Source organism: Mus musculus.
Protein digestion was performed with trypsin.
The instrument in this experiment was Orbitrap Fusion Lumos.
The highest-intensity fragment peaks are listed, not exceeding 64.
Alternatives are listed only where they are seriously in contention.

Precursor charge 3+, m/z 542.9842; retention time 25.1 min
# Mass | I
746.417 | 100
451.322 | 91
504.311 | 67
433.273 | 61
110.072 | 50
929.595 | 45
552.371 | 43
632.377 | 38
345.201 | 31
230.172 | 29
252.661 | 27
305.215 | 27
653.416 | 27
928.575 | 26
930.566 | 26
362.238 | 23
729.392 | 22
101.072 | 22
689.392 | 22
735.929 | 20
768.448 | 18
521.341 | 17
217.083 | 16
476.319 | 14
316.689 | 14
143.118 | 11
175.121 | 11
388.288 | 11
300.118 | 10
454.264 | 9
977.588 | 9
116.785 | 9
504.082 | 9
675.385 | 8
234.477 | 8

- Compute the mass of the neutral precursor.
  1625.931 Da, where the mass equals 3 times (m/z − 1.00728).

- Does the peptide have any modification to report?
  Yes. What should be reported: a TMTpro tag on the N-terminus and a TMTpro tag on K11.

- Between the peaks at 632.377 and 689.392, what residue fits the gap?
  The spacing of 57.015 matches glycine (G), whose residue mass is 57.021.

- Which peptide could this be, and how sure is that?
  (tmtpro)-GAAQGGLDTTK(tmtpro) - 99%

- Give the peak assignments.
  m/z 451.322: y1 +K(tmtpro)
m/z 552.371: y2 +T
m/z 653.416: y3 +T
m/z 768.448: y4 +D
m/z 362.238: b1 +(tmtpro)-G
m/z 433.273: b2 +A
m/z 504.311: b3 +A
m/z 632.377: b4 +Q
m/z 689.392: b5 +G
m/z 746.417: b6 +G
m/z 729.392: b6-NH3
m/z 476.319: a3
m/z 217.083: DT internal
m/z 101.072: immonium Q
m/z 305.215: whole tag

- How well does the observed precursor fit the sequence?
  The theoretical value, m/z 542.9817, yields a relative error of +4.5 ppm.

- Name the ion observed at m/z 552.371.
  At m/z 552.371 the ion is y2, which denotes the last 2 residues (TK), charge 1+.

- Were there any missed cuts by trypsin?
  There are none.

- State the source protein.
  Perilipin-4 (Plin4, O88492), residues 312 to 322.